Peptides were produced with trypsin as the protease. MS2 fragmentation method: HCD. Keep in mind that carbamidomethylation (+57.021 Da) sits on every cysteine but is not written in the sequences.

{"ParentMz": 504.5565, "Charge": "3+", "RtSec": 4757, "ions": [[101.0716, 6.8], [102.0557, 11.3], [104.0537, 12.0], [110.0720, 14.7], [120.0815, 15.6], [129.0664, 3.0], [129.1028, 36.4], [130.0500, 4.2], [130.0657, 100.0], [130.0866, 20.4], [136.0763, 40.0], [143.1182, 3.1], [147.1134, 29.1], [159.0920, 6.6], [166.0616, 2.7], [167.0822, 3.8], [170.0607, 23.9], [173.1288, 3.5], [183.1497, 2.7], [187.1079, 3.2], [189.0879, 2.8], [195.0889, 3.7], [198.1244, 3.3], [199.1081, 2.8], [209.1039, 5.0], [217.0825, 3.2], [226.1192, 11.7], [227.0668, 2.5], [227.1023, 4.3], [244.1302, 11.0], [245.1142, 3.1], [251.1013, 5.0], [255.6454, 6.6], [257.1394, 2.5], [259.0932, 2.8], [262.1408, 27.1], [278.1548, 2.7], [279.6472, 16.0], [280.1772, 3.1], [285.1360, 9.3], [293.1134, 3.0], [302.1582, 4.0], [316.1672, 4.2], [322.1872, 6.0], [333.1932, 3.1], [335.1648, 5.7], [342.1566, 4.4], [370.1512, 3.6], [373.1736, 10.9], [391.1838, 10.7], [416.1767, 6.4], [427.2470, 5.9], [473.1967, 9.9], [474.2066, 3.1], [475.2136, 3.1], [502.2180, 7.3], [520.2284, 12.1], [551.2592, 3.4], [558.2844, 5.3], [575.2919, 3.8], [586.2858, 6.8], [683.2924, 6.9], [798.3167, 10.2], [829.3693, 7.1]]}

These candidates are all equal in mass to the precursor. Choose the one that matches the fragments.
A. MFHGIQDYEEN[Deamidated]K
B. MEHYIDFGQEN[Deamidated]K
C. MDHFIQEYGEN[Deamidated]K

MFHGIQDYEEN[Deamidated]K (A).

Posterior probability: 99%
Interpreted peaks: 101.07 = immonium Q; 102.06 = immonium E; 104.05 = immonium M; 110.07 = immonium H; 120.08 = immonium F; 129.10 = y1-H2O; 130.09 = y1-NH3; 136.08 = immonium Y; 147.11 = y1; 195.09 = int. HG; 244.13 = y2-H2O; 245.11 = y2-NH3; 257.14 = int. FH-CO; 259.09 = int. EE; 262.14 = y2; 285.14 = int. FH; 293.11 = int. YE; 342.16 = int. FHG; 373.17 = y3-H2O; 391.18 = y3; 416.18 = b3; 473.20 = b4; 502.22 = y4-H2O; 520.23 = y4; 558.28 = a5; 586.29 = b5; 683.29 = y5; 798.32 = y6; 829.37 = b7